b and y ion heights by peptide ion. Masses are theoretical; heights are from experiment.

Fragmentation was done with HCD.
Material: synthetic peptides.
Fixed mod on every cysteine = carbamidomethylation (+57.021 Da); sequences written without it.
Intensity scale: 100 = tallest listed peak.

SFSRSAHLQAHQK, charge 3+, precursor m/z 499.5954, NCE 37
[
147.1128 27 "y1",
235.1077 9 "b2",
275.1714 20 "y2",
362.7086 4 "y6 2+",
387.1881 93 "b7 2+",
412.2303 30 "y3",
431.2381 4 "y7 2+",
443.7301 36 "b8 2+",
478.2408 12 "b4",
483.2674 27 "y4",
507.7594 91 "b9 2+",
510.2727 2 "y9 2+",
543.2780 48 "b10 2+",
565.2729 18 "b5",
611.3260 23 "y5",
611.8074 14 "b11 2+",
631.8392 16 "y11 2+",
636.3100 98 "b6",
675.8367 7 "b12 2+",
705.3735 4 "y12 2+",
724.4100 30 "y6",
773.3689 100 "b7",
886.4530 25 "b8",
1014.5115 25 "b9",
1085.5487 43 "b10",
1222.6075 2 "b11"
]

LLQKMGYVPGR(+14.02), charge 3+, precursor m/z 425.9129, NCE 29
[
172.1080 29 "y3 2+",
189.1346 24 "y1",
227.1754 10 "b2",
246.1561 10 "y2",
343.2088 100 "y3",
355.2340 2 "b3",
442.2773 17 "y4",
461.2524 13 "y8 2+",
525.2817 7 "y9 2+",
581.8237 9 "y10 2+",
605.3406 3 "y5",
662.3621 26 "y6",
671.3909 6 "b6",
793.4025 31 "y7",
834.4542 12 "b7",
921.4975 6 "y8"
]

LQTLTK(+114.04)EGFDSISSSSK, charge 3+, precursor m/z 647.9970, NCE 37
[
147.1128 20 "y1",
234.1448 31 "y2",
242.1499 62 "b2",
321.1768 34 "y3",
343.1976 15 "b3",
408.2089 37 "y4",
495.2409 100 "y5",
608.3250 26 "y6",
695.3570 54 "y7",
810.3840 48 "y8",
811.4070 14 "b14 2+",
928.5098 7 "b7",
957.4524 17 "y9",
1014.4738 75 "y10",
1143.5165 40 "y11"
]

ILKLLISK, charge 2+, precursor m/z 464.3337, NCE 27
[
147.1128 10 "y1",
227.1754 37 "b2",
234.1448 20 "y2",
347.2289 10 "y3",
351.2496 37 "y6 2+",
355.2704 6 "b3",
407.7917 45 "y7 2+",
460.3130 15 "y4",
468.3544 17 "b4",
573.3970 37 "y5",
581.4385 9 "b5",
694.5226 6 "b6",
701.4920 100 "y6",
781.5546 3 "b7",
814.5760 29 "y7"
]

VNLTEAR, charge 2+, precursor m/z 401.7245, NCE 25
[
175.1190 21 "y1",
214.1186 78 "b2",
246.1561 30 "y2",
295.1689 3 "y5 2+",
327.2027 7 "b3",
352.1903 2 "y6 2+",
375.1987 43 "y3",
428.2504 2 "b4",
476.2463 88 "y4",
589.3304 100 "y5",
703.3734 78 "y6"
]

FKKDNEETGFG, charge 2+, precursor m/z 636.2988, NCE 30
[
223.1077 100 "y2",
276.1707 26 "b2",
280.1292 19 "y3",
381.1768 21 "y4",
404.2656 4 "b3",
446.2140 7 "b7 2+",
496.7378 22 "b8 2+",
510.2195 5 "y5",
519.2925 9 "b4",
525.2485 62 "b9 2+",
562.7646 10 "y10 2+",
598.7828 63 "b10 2+",
633.3355 7 "b5",
762.3781 19 "b6",
891.4207 37 "b7",
992.4683 34 "b8",
996.4269 35 "y9",
1049.4899 78 "b9",
1124.5219 5 "y10"
]

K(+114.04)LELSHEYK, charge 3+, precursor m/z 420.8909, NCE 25
[
147.1128 23 "y1",
288.6425 34 "y4 2+",
310.1761 88 "y2",
332.1585 26 "y5 2+",
356.2292 21 "b2",
388.7005 45 "y6 2+",
411.7271 13 "b6 2+",
439.2187 30 "y3",
453.2218 87 "y7 2+",
476.2484 38 "b7 2+",
485.2718 37 "b3",
509.7638 100 "y8 2+",
557.7800 8 "b8 2+",
576.2776 43 "y4",
598.3559 13 "b4",
663.3097 70 "y5",
685.3879 7 "b5",
776.3937 49 "y6",
822.4468 3 "b6",
905.4363 50 "y7",
1018.5204 27 "y8"
]

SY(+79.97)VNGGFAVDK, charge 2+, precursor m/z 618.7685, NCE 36
[
147.1128 12 "y1",
262.1397 26 "y2",
331.0690 100 "b2",
361.2082 13 "y3",
430.1374 5 "b3",
432.2453 16 "y4",
579.3137 4 "y5",
636.3351 6 "y6",
693.3566 20 "y7",
807.3995 26 "y8",
906.4680 18 "y9"
]

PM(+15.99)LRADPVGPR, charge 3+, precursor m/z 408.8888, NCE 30
[
175.1190 10 "y1",
245.0954 7 "b2",
257.6440 2 "b4 2+",
263.1608 7 "y5 2+",
272.1717 4 "y2",
329.1932 29 "y3",
350.6760 65 "b6 2+",
399.2024 4 "b7 2+",
428.2616 10 "y4",
434.2434 4 "y8 2+",
490.7854 30 "y9 2+",
525.3143 100 "y5",
564.3032 25 "y10 2+",
700.3447 6 "b6",
711.3784 2 "y7",
797.3975 1 "b7"
]

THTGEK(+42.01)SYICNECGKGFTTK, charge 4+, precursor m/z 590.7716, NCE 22
[
147.1128 2 "y1",
239.1139 3 "b2",
340.1616 1 "b3",
348.6692 19 "b6 2+",
392.1852 15 "b7 2+",
434.5253 5 "y11 3+",
472.2200 16 "y12 3+",
473.7169 14 "b8 2+",
514.2475 1 "y9 2+",
526.2256 4 "b5",
526.5744 16 "y13 3+",
530.2589 9 "b9 2+",
555.5851 7 "y14 3+",
571.2690 9 "y10 2+",
612.2869 6 "y15 3+",
651.2843 100 "y11 2+",
696.3311 11 "b6",
707.8263 94 "y12 2+",
783.3632 15 "b7",
789.3580 47 "y13 2+",
832.8740 47 "y14 2+",
946.4265 16 "b8",
1059.5105 1 "b9"
]

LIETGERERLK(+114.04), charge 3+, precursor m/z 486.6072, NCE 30
[
227.1754 4 "b2",
408.2459 1 "y5 2+",
501.2780 2 "y7 2+",
551.8018 13 "y8 2+",
616.3231 100 "y9 2+",
672.8651 37 "y10 2+"
]

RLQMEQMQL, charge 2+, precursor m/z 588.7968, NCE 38
[
132.1019 12 "y1",
260.1605 6 "y2",
270.1924 5 "b2",
329.6707 3 "b5 2+",
398.2510 29 "b3",
529.2915 32 "b4",
658.3341 81 "b5",
786.3927 100 "b6",
917.4332 23 "b7",
1045.4917 6 "b8"
]

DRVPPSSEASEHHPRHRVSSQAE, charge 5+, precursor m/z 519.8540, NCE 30
[
148.0604 46 "y1",
219.0975 12 "y2",
234.6319 11 "b4 2+",
272.1353 10 "b2",
283.1583 6 "b5 2+",
326.6743 5 "b6 2+",
371.2037 100 "b3",
434.7116 3 "b8 2+",
468.2565 9 "b4",
470.2302 2 "b9 2+",
480.9116 3 "y12 3+",
513.7462 1 "b10 2+",
535.2785 7 "y9 2+",
552.9365 3 "y14 3+",
576.6155 14 "y15 3+",
583.8049 17 "y10 2+",
619.6298 11 "y16 3+",
648.6404 33 "y17 3+",
652.3413 16 "b6",
659.3246 3 "b17 3+",
677.6511 29 "y18 3+",
710.0020 18 "y19 3+",
720.8638 7 "y12 2+",
721.3582 7 "b19 3+",
739.3734 5 "b7",
793.0550 11 "b21 3+",
828.9011 8 "y14 2+",
864.4197 8 "y15 2+",
868.4159 3 "b8",
928.9410 4 "y16 2+",
972.4570 2 "y17 2+",
1015.9730 2 "y18 2+"
]